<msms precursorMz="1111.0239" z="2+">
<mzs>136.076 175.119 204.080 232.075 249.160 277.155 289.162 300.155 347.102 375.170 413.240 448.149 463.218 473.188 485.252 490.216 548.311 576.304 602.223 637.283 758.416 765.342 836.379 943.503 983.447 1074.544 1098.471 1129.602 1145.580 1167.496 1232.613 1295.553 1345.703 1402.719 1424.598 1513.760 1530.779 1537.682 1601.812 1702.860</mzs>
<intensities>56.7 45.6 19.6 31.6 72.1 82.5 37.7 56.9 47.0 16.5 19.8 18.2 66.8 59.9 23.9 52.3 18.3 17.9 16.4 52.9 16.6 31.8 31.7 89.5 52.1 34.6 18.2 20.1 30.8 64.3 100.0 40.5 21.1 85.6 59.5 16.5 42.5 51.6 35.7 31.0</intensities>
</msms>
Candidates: {"C(cam)ADTATAQGISAMPTFIFYR": "99%"}
Mods: carbamidomethylation on C1; Chemical formula: C98H149N25O30S2; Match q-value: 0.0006; Species: Spodoptera frugiperda; Residues the ladder does not order: C1-A2, P14-I17, F18-Y19
Annotated peaks:
175.119 → y1
485.252 → y3
943.503 → y7
1074.544 → y8
1145.580 → y9
1232.613 → y10
1345.703 → y11
1402.719 → y12
1530.779 → y13
1601.812 → y14
1702.860 → y15
232.075 → b2
347.102 → b3
448.149 → b4
1513.760 → y13-NH3
602.223 → b6-H2O
204.080 → a2
136.076 → imm(Y)

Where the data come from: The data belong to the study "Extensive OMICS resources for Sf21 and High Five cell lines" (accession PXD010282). The study covers Spodoptera frugiperda and Trichoplusia ni. Sample conditions: strain: Sf21; material: cells; extract: tryptic peptides, high pH reversed-phase prefractionated; method: MaxQuant Andromeda peak list, HCD FTMS. Protease for the digest: trypsin. Multiply charged fragments may be listed at their singly charged m/z, since the data were charge-deconvoluted.